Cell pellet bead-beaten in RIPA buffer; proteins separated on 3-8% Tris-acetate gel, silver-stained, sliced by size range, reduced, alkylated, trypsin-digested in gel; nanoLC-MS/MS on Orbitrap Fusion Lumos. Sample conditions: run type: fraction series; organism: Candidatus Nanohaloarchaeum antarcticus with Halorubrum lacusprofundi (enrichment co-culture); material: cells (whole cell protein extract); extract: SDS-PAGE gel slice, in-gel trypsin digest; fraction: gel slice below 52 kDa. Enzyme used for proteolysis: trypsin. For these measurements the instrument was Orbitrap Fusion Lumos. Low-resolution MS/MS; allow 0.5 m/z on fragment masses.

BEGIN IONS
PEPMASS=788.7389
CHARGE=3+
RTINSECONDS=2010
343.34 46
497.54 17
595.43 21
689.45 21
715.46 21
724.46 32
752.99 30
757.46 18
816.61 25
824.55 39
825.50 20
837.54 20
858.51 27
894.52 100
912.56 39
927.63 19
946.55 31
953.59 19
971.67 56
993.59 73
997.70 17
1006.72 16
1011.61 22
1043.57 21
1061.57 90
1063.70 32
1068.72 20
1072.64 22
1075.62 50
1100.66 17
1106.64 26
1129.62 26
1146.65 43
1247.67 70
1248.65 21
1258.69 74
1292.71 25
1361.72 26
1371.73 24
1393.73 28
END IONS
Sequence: KLED(cam)VDTITGEIVGIEHDPAR [less likely] / KLEDVD(cam)TITGEIVGIEHDPAR [less likely] / (cam)-KLEDVDTITGEIVGIEHDPAR [less likely] / KLE(cam)DVDTITGEIVGIEHDPAR [less likely]
The site of the modification is ambiguous.
Measured neutral mass: 2363.195 Da
Interpreted peaks (top candidate):
* 343.34 = y3 or a3
* 595.43 = y5
* 724.46 = y6
* 757.46 = b6
* 837.54 = y7
* 858.51 = b7
* 894.52 = y8
* 953.59 = b8-18
* 971.67 = b8
* 993.59 = y9
* 997.70 = y18^2
* 1011.61 = b18^2
* 1072.64 = b9
* 1106.64 = y10
* 1129.62 = b10
* 1258.69 = b11
* 1292.71 = y12
* 1371.73 = b12
* 1393.73 = y13